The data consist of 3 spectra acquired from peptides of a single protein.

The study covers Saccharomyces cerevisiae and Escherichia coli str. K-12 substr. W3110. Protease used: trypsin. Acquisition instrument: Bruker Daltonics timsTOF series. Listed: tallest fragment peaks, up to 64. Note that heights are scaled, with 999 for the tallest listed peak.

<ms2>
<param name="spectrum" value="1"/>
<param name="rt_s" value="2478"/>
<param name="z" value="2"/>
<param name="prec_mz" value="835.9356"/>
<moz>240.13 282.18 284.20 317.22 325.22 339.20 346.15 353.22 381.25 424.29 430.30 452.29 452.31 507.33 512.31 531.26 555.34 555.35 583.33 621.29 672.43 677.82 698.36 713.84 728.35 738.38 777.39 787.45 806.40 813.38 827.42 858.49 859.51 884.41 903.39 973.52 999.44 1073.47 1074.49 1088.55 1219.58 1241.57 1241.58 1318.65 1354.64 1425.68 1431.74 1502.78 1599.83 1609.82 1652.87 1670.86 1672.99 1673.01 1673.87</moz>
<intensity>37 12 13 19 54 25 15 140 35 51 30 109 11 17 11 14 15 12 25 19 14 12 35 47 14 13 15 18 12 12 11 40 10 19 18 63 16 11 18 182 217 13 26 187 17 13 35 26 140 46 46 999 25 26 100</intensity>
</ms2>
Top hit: APAIVMDDADLELAVK
Certainty: high
Peak labels: y3 317.22 | y4 430.30 | y6 672.43 | y7 787.45 | y8 858.49 | y9 973.52 | y10 1088.55 | y11 1219.58 | y12 1318.65 | y13 1431.74 | y14 1502.78 | y15 1599.83 | b3 240.13 | b4 353.22 | b5 452.29 | b6 583.33 | b7 698.36 | b8 813.38 | b9 884.41 | b10 999.44 | b12 1241.57 | b13 1354.64 | b14 1425.68 | a4 325.22 | prec-NH3^2 827.42 | prec 1670.86 | AIV internal 284.20 | PAIV internal 381.25

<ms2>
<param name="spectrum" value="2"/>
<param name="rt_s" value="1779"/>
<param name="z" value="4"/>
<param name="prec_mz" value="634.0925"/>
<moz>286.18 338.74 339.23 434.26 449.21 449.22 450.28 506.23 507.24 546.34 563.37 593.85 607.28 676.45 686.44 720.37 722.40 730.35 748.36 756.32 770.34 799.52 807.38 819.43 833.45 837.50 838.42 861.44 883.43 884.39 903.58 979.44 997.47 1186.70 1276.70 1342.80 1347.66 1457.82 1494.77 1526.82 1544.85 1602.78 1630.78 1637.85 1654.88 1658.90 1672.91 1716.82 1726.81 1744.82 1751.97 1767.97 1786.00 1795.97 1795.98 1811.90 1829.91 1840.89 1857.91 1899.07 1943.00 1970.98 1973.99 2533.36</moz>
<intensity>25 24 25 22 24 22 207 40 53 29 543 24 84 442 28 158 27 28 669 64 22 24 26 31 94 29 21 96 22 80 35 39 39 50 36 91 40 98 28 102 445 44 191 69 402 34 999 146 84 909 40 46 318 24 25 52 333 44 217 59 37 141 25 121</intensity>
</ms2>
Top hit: RYEGEIIQSDRPGENILLFKR
Certainty: high
Peak labels: y3 450.28 | y4 563.37 | y5 676.45 | y7 903.58 | y10 1186.70 | y10^2 593.85 | y11 1342.80 | y12 1457.82 | y13 1544.85 | y14 1672.91 | y15 1786.00 | y16 1899.07 | b3 449.22 | b4 506.23 | b6 748.36 | b7 861.44 | b11 1347.66 | b14 1630.78 | b15 1744.82 | b16 1857.91 | b17 1970.98 | y2-NH3 286.18 | y4-NH3 546.34 | y13-H2O 1526.82 | y14-H2O 1654.88 | y15-H2O 1767.97 | b6-H2O 730.35 | b14-NH3^2 807.38 | b15-H2O 1726.81 | b16-NH3 1840.89 | a6 720.37 | a7 833.45 | a14 1602.78 | a15 1716.82 | a16 1829.91 | a17 1943.00 | prec 2533.36

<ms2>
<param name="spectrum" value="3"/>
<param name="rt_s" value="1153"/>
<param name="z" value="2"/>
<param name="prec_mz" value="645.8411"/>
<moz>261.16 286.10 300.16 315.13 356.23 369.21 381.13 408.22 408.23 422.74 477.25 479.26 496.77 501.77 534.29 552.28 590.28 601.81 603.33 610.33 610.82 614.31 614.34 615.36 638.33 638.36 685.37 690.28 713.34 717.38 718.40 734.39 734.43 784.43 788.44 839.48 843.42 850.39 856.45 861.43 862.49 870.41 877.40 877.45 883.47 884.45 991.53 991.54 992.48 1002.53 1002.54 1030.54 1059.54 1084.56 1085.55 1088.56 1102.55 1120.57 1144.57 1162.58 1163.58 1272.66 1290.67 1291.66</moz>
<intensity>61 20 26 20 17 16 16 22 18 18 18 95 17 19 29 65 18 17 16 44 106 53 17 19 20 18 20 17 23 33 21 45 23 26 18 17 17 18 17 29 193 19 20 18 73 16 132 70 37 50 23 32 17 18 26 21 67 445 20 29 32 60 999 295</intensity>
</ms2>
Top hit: AVEEGARVAFGGK
Certainty: high
Peak labels: y3 261.16 | y4 408.23 | y5 479.26 | y7 734.43 | y9 862.49 | y10 991.53 | y11 1120.57 | y12^2 610.33 | b3 300.16 | b9 883.47 | b10 1030.54 | b12 1144.57 | y8-NH3 788.44 | y11-H2O 1102.55 | y11-NH3^2 552.28 | y12-NH3^2 601.81 | a10 1002.54 | prec 1290.67

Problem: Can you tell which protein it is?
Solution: Lactaldehyde dehydrogenase (aldA, P25553, Escherichia coli).

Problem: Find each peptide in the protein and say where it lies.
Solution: RYEGEIIQSDRPGENILLFKR (121-141), APAIVMDDADLELAVK (256-271), AVEEGARVAFGGK (344-356).

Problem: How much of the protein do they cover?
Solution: 50 of 479 amino acid residues (10%).